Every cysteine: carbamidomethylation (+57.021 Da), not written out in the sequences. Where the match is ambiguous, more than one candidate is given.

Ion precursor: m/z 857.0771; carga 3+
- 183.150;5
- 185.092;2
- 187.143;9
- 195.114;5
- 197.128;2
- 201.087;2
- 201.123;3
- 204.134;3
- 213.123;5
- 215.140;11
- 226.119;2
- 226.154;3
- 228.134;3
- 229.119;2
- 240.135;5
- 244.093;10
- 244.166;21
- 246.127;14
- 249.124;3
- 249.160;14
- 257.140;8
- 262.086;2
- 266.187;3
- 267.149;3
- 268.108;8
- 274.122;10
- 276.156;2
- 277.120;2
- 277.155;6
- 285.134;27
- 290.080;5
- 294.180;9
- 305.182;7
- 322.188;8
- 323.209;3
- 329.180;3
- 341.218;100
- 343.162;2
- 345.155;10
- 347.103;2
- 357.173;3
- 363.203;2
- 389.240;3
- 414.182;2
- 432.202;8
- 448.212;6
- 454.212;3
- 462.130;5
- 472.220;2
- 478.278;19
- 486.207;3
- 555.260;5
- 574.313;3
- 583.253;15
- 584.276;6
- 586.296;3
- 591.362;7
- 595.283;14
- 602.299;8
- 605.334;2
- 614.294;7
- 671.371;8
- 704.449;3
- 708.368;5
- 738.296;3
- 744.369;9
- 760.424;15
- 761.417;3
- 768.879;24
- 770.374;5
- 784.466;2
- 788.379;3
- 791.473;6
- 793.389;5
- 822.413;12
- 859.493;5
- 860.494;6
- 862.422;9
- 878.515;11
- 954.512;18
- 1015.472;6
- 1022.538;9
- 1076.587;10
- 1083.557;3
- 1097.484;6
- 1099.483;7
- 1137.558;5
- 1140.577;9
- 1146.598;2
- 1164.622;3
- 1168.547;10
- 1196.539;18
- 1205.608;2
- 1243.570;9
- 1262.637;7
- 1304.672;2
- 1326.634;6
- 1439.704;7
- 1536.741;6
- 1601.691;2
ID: CLATGVWSGTPPVCEPISCGVPPK (confident, 99%)
Monoisotopic mass: 2568.2175 Da
Precursor mass error: -3.1 ppm
Backbone bonds with an ion: 13 of 23
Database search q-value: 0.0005
Source protein: Sushi, von Willebrand factor type A, EGF and pentraxin domain-containing protein 1 (DPMN_082738, A0A9D3Y9T2)
Species: Dreissena polymorpha
Neutral mass: 2568.209 Da
What each peak is: y2 at 244.166 | y3 at 341.218 | y5^2+ at 249.160 | y7 at 744.369 | y9 at 954.512 | y10 at 1083.557 | y11 at 1243.570 | y13 at 1439.704 | y14 at 1536.741 | y14^2+ at 768.879 | b2 at 274.122 | b3 at 345.155 | b6 at 602.299 | b7 at 788.379 | b13 at 1326.634 | y2-18 at 226.154 | y3-18 at 323.209 | b6-18 at 584.276 | b7-18 at 770.374 | b10-18 at 1015.472 | a2 at 246.127 | int(PPV) at 294.180 | int(ATGV) at 329.180 | int(SGTP) at 343.162 | int(CGVP) at 414.182 | int(PPVC) at 454.212 | int(PPVCE) at 583.253 | int(PISCGV) at 614.294

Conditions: organism=Dreissena polymorpha. Enzymatic digestion was performed using trypsin. Spectra were acquired on Q Exactive HF.